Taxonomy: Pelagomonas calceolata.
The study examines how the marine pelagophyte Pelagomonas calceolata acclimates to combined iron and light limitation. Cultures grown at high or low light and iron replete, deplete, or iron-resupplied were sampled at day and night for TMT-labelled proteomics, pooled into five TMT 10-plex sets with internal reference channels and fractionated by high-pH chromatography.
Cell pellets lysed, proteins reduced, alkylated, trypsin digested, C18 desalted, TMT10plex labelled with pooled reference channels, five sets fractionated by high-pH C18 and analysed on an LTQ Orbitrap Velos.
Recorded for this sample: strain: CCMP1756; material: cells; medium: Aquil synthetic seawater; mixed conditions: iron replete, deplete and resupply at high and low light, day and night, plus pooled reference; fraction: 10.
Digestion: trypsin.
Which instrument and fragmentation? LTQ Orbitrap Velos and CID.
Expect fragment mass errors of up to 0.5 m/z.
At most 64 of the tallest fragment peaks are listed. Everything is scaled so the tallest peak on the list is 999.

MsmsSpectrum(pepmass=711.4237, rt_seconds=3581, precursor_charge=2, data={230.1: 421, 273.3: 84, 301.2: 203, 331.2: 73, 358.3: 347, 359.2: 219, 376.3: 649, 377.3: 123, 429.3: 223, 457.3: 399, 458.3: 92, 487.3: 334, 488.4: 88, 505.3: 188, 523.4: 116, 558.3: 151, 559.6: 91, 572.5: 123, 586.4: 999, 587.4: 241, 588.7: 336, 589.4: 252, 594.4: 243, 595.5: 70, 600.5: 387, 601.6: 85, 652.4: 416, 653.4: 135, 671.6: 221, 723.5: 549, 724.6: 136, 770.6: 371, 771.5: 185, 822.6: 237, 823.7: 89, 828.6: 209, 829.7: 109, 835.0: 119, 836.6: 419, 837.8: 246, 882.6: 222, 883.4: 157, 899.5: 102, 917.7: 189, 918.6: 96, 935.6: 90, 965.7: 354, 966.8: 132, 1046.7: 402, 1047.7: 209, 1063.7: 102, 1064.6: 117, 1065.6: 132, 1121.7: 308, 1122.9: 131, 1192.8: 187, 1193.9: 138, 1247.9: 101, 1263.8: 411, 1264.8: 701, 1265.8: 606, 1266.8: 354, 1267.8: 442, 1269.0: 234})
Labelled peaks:
273.3: a1
301.2: b1
358.3: b2
376.3: y1
377.3: y1 iso1
429.3: a3
457.3: b3
458.3: b3 iso1
505.3: y2
586.4: b4
587.4: b4 iso1
652.4: y3
653.4: y3 iso1
671.6: a5
723.5: y4
724.6: y4 iso1
770.6: b6
771.5: b6 iso1
836.6: y5
837.8: y5 iso1
899.5: b7-H2O
917.7: b7
918.6: b7 iso1
965.7: y6
966.8: y6 iso1
1046.7: b8
1064.6: y7
1121.7: y8
1122.9: y8 iso1
Assignment: (+229.16)-AGVELAFEK(+229.16) (confidence 0.99)
Modifications: a TMT 6/10/11-plex tag on the N-terminus and a TMT 6/10/11-plex tag on K9 | Chemical formula: C60[13C]8H110N12[15N]2O18 | Monoisotopic mass: 1420.8332 Da | Bonds covered: 8 of 8 | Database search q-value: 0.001 | Precursor neutral mass: 1420.833 Da | Residues the ladder does not order: none